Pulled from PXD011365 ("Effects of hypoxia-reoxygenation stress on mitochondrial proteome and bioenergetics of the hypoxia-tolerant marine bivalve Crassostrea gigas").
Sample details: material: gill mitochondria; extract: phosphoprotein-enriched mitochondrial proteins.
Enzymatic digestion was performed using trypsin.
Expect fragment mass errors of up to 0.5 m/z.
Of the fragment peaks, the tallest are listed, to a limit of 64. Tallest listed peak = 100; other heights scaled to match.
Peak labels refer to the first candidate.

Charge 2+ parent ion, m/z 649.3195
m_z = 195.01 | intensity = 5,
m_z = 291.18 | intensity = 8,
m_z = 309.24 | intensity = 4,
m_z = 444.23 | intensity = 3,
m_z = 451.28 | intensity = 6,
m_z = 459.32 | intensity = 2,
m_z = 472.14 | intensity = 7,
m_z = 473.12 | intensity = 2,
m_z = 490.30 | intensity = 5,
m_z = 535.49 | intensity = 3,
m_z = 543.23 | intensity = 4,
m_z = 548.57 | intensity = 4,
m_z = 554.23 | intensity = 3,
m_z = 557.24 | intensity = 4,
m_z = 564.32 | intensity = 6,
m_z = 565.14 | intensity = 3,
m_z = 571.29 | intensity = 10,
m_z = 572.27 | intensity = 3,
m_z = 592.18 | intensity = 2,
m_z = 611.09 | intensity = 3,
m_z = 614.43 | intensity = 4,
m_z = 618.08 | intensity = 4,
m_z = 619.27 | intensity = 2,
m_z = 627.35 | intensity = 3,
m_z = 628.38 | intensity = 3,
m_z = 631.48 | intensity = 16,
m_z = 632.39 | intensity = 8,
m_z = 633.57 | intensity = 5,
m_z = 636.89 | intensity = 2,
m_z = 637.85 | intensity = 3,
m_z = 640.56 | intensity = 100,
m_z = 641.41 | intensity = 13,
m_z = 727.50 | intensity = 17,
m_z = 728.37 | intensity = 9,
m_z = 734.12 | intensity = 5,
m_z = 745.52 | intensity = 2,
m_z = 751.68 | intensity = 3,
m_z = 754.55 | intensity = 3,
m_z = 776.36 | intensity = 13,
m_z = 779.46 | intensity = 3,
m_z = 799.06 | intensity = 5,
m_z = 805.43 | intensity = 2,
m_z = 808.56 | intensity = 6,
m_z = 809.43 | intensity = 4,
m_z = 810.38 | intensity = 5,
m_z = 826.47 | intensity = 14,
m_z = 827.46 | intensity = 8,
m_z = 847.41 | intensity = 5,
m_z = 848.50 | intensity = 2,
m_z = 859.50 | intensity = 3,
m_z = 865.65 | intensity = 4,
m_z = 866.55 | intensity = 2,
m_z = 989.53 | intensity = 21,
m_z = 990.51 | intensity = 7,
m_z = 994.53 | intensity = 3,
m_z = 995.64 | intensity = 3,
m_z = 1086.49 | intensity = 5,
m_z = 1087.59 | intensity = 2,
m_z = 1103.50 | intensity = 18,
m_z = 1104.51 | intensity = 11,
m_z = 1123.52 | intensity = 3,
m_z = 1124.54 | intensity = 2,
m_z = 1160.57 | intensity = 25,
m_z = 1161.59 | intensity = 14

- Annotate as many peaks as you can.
  451.28 = y3; 564.32 = y4; 727.50 = y5; 826.47 = y6; 989.53 = y7; 1103.50 = y8; 1160.57 = y9; 195.01 = b2; 309.24 = b3; 472.14 = b4; 571.29 = b5; 847.41 = b7; 994.53 = b8; 1123.52 = b9; 1086.49 = y8-NH3; 291.18 = b3-H2O; 554.23 = b5-NH3; 444.23 = a4; 640.56 = p-H2O^2; 473.12 = b4+i; 565.14 = y4+i; 572.27 = b5+i; 728.37 = y5+i; 827.46 = y6+i; 848.50 = b7+i; 990.51 = y7+i; 1087.59 = y8-NH3+i; 1104.51 = y8+i; 1124.54 = b9+i; 1161.59 = y9+i

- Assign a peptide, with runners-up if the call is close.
  HGNYVYLFER (99%)

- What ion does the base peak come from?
  The ion p-H2O^2 accounts for m/z 640.56: the whole peptide after loss of water.